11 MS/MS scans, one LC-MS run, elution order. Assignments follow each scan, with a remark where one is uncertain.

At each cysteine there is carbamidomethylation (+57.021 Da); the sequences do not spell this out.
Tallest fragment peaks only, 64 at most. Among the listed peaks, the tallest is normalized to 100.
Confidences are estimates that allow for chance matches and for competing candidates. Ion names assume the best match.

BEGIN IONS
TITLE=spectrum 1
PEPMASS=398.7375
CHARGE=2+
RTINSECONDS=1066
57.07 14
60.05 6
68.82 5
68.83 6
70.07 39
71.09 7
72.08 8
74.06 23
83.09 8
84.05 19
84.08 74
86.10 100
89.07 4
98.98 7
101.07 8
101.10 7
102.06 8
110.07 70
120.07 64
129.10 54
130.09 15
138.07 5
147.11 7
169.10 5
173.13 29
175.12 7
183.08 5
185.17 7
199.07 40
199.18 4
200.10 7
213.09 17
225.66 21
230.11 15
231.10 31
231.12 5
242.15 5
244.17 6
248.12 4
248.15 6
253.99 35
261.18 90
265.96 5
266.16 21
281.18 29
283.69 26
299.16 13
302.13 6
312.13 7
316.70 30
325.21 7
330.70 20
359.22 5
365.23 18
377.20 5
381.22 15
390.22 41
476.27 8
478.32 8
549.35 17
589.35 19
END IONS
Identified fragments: 120.07 y1, 248.12 y2, 266.16 b2, 365.23 b3, 478.32 b4, 549.35 b5, 102.06 y1-H2O, 230.11 y2-H2O, 231.10 y2-NH3, 302.13 y3-NH3, 248.15 b2-H2O, 330.70 b6-NH3++, 390.22 prec-NH3++, 72.08 immonium V, 74.06 immonium T, 84.05 immonium Q-NH3, 84.08 immonium K-NH3, 86.10 immonium L/I, 101.07 immonium Q, 110.07 immonium H
Best hit: HKVIAQT
Confidence in the match: probable
Modifications: none; Molecular formula: C35H61N11O10; Calculated mass: 795.4603 Da; Precursor mass error: +0.2 ppm; Intensity explained: 47%

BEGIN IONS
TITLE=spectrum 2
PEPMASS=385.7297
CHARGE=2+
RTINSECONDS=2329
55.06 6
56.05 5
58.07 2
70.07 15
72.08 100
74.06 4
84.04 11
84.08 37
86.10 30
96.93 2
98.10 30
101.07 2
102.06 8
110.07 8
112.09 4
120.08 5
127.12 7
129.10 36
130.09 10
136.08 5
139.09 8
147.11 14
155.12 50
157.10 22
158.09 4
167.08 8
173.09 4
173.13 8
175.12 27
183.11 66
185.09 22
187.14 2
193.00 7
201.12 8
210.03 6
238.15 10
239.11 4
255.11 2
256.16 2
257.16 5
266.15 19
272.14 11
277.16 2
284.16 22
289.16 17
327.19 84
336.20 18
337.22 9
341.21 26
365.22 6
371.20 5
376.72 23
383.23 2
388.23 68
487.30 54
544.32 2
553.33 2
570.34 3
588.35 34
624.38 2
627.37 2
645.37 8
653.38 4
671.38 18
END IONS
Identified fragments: 175.12 y1, 289.16 y2, 388.23 y3, 487.30 y4, 588.35 y5, 645.37 y6, 183.11 b2, 284.16 b3, 383.23 b4, 158.09 y1-NH3, 272.14 y2-NH3, 371.20 y3-NH3, 570.34 y5-H2O, 266.15 b3-H2O, 365.22 b4-H2O, 98.10 a1, 155.12 a2, 256.16 a3, 376.72 prec-H2O++, 173.13 int(TV-CO), 201.12 int(TV), 72.08 immonium V, 74.06 immonium T, 112.09 immonium R-NH3
Best hit: (+26)-VGTVVNR
Confidence in the match: uncertain

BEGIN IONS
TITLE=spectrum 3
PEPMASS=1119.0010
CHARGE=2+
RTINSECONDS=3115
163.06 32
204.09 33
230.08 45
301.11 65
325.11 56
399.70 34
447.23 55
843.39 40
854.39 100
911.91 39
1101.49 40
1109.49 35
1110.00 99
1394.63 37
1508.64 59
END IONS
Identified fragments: 447.23 y4, 1508.64 y13, 854.39 y15++, 911.91 y16++, 230.08 b2, 301.11 b3, 843.39 b8, 1109.49 prec-H2O++, 1110.00 prec-NH3++
Best hit: DNAIDKADTCENQAKDANSR with an M+1 precursor
Confidence in the match: probable
Modifications: only the fixed ones; Molecular formula: C86H142N30O38S; Calculated mass: 2234.9822 Da; Intensity explained: 70%

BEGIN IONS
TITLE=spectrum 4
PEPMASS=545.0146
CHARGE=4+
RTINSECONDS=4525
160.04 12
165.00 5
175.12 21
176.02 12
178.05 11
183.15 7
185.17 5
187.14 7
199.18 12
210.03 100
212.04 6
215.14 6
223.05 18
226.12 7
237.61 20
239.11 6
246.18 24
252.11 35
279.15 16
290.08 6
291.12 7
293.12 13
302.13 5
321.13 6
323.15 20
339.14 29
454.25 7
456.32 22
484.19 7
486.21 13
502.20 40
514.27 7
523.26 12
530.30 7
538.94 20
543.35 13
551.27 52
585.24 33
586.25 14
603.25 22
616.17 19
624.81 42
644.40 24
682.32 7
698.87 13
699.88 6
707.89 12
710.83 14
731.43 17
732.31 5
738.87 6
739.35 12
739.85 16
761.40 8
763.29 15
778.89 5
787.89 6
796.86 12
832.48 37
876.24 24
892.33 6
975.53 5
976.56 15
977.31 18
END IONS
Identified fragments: 246.18 y2, 456.32 y4, 543.35 y5, 644.40 y6, 731.43 y7, 832.48 y8, 707.89 y13++, 787.89 y14++, 252.11 b2, 339.14 b3, 502.20 b4, 603.25 b5, 302.13 b5++, 763.29 b6, 892.33 b7, 698.87 y13-H2O++, 778.89 y14-H2O++, 321.13 b3-H2O, 484.19 b4-H2O, 585.24 b5-H2O, 293.12 b5-H2O++
Best hit: HNSYTCEATH(ox)KTSTSPIVK
Confidence in the match: favoured

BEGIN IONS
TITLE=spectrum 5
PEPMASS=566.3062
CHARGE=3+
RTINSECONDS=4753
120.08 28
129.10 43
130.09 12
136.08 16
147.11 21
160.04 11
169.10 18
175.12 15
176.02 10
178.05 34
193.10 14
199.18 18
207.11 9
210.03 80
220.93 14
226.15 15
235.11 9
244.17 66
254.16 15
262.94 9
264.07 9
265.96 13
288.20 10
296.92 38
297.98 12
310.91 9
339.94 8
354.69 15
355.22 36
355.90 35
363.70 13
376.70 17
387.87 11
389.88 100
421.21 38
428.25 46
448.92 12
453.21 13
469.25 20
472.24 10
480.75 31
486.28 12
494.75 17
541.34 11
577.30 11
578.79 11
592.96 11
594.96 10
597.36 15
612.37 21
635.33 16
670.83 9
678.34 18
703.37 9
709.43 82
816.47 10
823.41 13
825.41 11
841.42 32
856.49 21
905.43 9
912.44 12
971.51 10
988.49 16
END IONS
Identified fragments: 147.11 y1, 244.17 y2, 428.25 y4, 541.34 y5, 612.37 y6, 709.43 y7, 355.22 y7++, 856.49 y8, 971.51 y9, 254.16 b2, 469.25 b4, 363.70 b6++, 841.42 b7, 421.21 b7++, 988.49 b8, 494.75 b8++, 578.79 b10++, 635.33 b11++, 129.10 y1-H2O, 130.09 y1-NH3, 226.15 y2-H2O, 354.69 b6-H2O++, 823.41 b7-H2O, 169.10 int(PA), 120.08 immonium F
Best hit: RPSQKEDFPALP(ox)APK
Confidence in the match: favoured

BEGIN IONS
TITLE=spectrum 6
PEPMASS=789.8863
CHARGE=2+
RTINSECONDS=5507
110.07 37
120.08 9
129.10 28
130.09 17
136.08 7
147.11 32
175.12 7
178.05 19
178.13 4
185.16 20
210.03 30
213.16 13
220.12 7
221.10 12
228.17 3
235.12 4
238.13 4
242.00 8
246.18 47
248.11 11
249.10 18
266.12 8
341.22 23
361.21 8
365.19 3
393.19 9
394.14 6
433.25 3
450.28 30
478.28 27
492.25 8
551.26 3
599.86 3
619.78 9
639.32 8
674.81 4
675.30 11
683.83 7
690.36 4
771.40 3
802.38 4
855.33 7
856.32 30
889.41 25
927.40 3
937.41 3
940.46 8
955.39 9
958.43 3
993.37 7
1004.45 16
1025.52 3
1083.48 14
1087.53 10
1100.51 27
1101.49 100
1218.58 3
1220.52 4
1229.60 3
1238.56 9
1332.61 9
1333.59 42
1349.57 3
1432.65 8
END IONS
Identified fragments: 147.11 y1, 246.18 y2, 361.21 y3, 492.25 y4, 639.32 y5, 802.38 y6, 889.41 y7, 1004.45 y8, 1101.49 y9, 551.26 y9++, 1238.56 y10, 619.78 y10++, 213.16 b2, 341.22 b3, 478.28 b4, 690.36 b6, 940.46 b8, 1087.53 b9, 1218.58 b10, 1333.59 b11, 1432.65 b12, 129.10 y1-H2O, 130.09 y1-NH3, 228.17 y2-H2O, 393.19 y6-NH3++, 1083.48 y9-H2O, 1220.52 y10-H2O, 1349.57 y11-NH3, 674.81 y11-H2O++, 675.30 y11-NH3++, 185.16 a2, 450.28 a4, 235.12 int(HP), 238.13 int(QH-CO), 266.12 int(QH), 365.19 int(VQH), 394.14 int(FMD), 110.07 immonium H, 120.08 immonium F, 136.08 immonium Y
Best hit: LVQHPN(deam)SYFMDVK
Confidence in the match: secure
Modifications: deamidation on N6; Molecular formula: C72H107N17O21S; Calculated mass: 1577.7548 Da; Precursor mass error: +2.0 ppm; Intensity explained: 73%

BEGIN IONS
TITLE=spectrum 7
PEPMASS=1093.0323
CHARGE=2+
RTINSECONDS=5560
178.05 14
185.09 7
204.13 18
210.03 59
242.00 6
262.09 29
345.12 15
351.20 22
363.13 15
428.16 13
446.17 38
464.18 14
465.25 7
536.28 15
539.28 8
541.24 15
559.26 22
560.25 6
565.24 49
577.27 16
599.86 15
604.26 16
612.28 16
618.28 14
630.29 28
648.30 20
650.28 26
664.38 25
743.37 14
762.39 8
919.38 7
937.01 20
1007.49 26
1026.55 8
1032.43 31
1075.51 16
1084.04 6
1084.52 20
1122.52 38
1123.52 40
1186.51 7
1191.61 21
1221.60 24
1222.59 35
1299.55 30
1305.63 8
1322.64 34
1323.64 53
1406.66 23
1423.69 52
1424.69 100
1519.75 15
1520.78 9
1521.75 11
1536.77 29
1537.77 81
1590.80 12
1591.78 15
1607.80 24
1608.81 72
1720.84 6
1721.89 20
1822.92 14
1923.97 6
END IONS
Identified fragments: 204.13 y2, 351.20 y3, 465.25 y4, 536.28 y5, 664.38 y6, 1007.49 y9, 1122.52 y10, 1221.60 y11, 1322.64 y12, 1423.69 y13, 1536.77 y14, 1607.80 y15, 262.09 b2, 363.13 b3, 464.18 b4, 577.27 b5, 648.30 b6, 762.39 y7-NH3, 1406.66 y13-NH3, 1519.75 y14-NH3, 1590.80 y15-NH3, 345.12 b3-H2O, 446.17 b4-H2O, 559.26 b5-H2O, 630.29 b6-H2O, 743.37 b7-H2O, 1123.52 y10 isotope, 1222.59 y11 isotope, 1323.64 y12 isotope, 1424.69 y13 isotope, 1537.77 y14 isotope, 1608.81 y15 isotope
Best hit: TCTTLALTTVDNNDKANFGK with an M+1 precursor
Confidence in the match: favoured

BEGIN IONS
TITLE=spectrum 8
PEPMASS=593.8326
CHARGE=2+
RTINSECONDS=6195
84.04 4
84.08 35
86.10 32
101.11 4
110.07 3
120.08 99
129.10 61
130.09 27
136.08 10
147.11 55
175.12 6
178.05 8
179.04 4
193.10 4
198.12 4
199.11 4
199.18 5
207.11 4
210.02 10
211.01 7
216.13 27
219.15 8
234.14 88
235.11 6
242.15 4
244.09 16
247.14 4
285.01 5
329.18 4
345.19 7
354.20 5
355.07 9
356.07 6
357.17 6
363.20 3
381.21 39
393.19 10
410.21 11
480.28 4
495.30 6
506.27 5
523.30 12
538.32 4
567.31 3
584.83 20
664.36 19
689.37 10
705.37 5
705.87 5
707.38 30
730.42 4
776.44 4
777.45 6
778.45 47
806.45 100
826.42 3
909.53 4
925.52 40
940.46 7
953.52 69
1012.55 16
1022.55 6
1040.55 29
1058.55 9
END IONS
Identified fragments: 147.11 y1, 234.14 y2, 381.21 y3, 480.28 y4, 567.31 y5, 664.36 y6, 777.45 y7, 410.21 b4, 523.30 b5, 707.38 b7, 354.20 b7++, 806.45 b8, 953.52 b9, 1040.55 b10, 129.10 y1-H2O, 130.09 y1-NH3, 216.13 y2-H2O, 363.20 y3-H2O, 393.19 b4-NH3, 506.27 b5-NH3, 689.37 b7-H2O, 345.19 b7-H2O++, 1022.55 b10-H2O, 495.30 a5, 778.45 a8, 925.52 a9, 1012.55 a10, 584.83 prec-H2O++, 207.11 int(FS-CO), 219.15 int(VF-CO), 235.11 int(FS), 247.14 int(VF), 84.08 immonium K-NH3, 86.10 immonium L/I, 101.11 immonium K, 120.08 immonium F
Best hit: VN(-nh3)GRIPSVFSK
Confidence in the match: favoured

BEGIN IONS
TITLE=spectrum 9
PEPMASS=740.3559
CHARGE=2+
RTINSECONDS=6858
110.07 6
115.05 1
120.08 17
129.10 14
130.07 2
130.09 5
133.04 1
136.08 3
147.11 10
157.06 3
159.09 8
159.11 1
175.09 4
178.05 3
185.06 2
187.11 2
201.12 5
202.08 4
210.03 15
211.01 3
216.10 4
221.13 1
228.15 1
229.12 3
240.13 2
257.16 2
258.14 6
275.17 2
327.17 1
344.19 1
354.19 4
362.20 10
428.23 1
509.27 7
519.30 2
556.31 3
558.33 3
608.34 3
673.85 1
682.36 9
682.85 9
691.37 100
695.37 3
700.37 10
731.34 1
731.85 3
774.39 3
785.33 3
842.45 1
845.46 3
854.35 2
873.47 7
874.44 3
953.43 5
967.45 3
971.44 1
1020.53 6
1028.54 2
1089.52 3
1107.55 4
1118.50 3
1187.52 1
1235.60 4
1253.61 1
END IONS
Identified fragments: 147.11 y1, 275.17 y2, 362.20 y3, 509.27 y4, 608.34 y5, 695.37 y6, 842.45 y7, 1028.54 y9, 228.15 b2, 785.33 b7, 971.44 b9, 1118.50 b10, 129.10 y1-H2O, 130.09 y1-NH3, 257.16 y2-H2O, 258.14 y2-NH3, 344.19 y3-H2O, 354.19 b4-H3PO4, 774.39 b8-H3PO4, 854.35 b8-H2O, 873.47 b9-H3PO4, 953.43 b9-H2O, 1020.53 b10-H3PO4, 1107.55 b11-H3PO4, 1187.52 b11-H2O, 691.37 prec-H3PO4++, 731.34 prec-H2O++, 731.85 prec-NH3++, 159.11 int(SV-CO), 187.11 int(SV), 216.10 int(SQ), 120.08 immonium F
Best hit: RAGS(ph)SVFSVFSQK
Confidence in the match: probable
Modifications: phosphorylation on S4; Molecular formula: C62H99N18O22P; Calculated mass: 1478.6919 Da; Precursor mass error: +3.6 ppm; Intensity explained: 66%

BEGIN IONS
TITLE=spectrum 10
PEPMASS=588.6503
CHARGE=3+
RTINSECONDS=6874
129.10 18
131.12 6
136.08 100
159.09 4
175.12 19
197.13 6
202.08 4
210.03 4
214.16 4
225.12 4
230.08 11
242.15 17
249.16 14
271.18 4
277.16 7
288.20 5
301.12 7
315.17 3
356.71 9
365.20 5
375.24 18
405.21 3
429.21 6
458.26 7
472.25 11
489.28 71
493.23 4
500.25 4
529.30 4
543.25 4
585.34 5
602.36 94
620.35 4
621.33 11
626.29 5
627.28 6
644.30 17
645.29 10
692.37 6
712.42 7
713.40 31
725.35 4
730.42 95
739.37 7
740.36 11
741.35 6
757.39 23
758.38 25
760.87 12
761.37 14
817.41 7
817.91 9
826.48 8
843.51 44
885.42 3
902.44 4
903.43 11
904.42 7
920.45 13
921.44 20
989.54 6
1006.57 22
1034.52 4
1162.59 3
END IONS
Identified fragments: 175.12 y1, 288.20 y2, 375.24 y3, 602.36 y5, 472.25 b4, 1162.59 b9, 271.18 y2-NH3, 585.34 y5-NH3, 713.40 y6-H2O, 989.54 y8-H2O, 277.16 b5-H2O++, 315.17 int(NIS), 136.08 immonium Y, 159.09 immonium W
Best hit: SRVQ(deam)VWLYENISLR
Confidence in the match: favoured

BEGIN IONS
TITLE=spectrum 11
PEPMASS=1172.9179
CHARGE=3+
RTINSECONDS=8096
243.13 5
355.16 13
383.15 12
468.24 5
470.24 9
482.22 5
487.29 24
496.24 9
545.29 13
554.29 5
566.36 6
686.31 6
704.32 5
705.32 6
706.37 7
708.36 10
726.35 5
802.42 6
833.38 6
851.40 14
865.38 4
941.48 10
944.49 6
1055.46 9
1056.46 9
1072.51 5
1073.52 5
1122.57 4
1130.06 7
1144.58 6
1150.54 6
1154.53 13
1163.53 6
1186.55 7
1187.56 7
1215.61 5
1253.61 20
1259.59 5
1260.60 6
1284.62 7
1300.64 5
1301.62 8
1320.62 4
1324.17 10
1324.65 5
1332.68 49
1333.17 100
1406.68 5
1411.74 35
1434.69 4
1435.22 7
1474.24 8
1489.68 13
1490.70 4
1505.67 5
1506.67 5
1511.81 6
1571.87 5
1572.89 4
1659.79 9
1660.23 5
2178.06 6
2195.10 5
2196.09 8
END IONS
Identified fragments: 487.29 y4, 802.42 y7, 944.49 y9, 1144.58 y11, 1215.61 y12, 1411.74 y14, 706.37 y14++, 2195.10 y21, 1332.68 y25++, 1434.69 y27++, 243.13 b2, 704.32 b6, 851.40 b7, 1320.62 b11, 2178.06 y21-NH3, 1324.17 y25-NH3++, 482.22 b4-H2O, 686.31 b6-H2O, 833.38 b7-H2O, 468.24 int(PVAAE), 470.24 int(FPPQ), 705.32 b6 isotope, 1333.17 y25++ isotope, 2196.09 y21 isotope
Best hit: ELEQFGFPPQFPETEEVVPVAAEAASEVPKDK with an M+2 precursor
Confidence in the match: probable
Modifications: none; Molecular formula: C160H240N36O53; Calculated mass: 3513.7191 Da; Intensity explained: 53%

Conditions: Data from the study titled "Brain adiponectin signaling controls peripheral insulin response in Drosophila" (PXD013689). The sample analysed here came from Drosophila melanogaster. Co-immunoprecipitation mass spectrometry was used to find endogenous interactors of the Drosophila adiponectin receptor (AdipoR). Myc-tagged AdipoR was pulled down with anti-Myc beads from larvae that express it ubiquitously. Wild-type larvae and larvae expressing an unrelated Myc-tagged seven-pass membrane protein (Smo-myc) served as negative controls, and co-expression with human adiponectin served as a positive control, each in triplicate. Anti-Myc µMACS immunoprecipitation from whole larval lysate, SDS elution, trypsin digestion, nanoLC-MS/MS on EASY-nLC 1000 with Q Exactive Plus; Mascot/Proline identification, spectral-count quantification with an edgeR negative-binomial test. Sample conditions: material: whole larvae lysate; extract: anti-Myc immunoprecipitation. The digest was prepared with trypsin.